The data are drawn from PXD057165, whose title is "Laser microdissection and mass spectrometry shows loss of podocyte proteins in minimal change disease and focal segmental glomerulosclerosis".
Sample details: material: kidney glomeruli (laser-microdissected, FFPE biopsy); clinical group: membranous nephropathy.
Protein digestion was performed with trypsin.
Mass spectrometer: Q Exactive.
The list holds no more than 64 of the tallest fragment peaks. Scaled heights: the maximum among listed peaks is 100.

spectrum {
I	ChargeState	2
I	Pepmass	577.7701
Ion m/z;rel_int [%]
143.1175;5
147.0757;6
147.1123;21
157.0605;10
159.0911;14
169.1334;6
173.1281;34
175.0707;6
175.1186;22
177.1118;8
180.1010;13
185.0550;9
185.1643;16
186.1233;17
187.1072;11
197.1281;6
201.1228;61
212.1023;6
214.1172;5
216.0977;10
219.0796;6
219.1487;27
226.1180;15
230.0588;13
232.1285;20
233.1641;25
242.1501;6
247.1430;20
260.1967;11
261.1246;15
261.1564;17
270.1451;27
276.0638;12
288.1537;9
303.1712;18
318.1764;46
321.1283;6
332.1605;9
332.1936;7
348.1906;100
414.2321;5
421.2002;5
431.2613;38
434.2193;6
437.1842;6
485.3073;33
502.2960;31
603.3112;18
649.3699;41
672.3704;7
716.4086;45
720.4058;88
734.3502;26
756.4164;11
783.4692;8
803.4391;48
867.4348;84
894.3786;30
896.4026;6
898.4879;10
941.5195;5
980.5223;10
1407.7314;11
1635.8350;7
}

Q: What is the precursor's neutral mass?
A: Mass (neutral) 1153.526 Da, computed as (m/z − 1.00728) × 2.

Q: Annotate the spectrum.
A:
y1 +K 147.1123
y3 +NA 332.1936
y4 +V 431.2613
y6 +GD 603.3112
y7 +M 734.3502
y8 +C(cam) 894.3786
b2 +LF 261.1564
y2-NH3 201.1228
y4-NH3 414.2321
a2 233.1641

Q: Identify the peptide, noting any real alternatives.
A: LFC(cam)MGDVNAK, 0.99

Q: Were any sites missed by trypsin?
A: None present.

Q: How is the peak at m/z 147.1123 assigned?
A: The signal at m/z 147.1123 corresponds to y1, namely the last residue (K), charge 1+.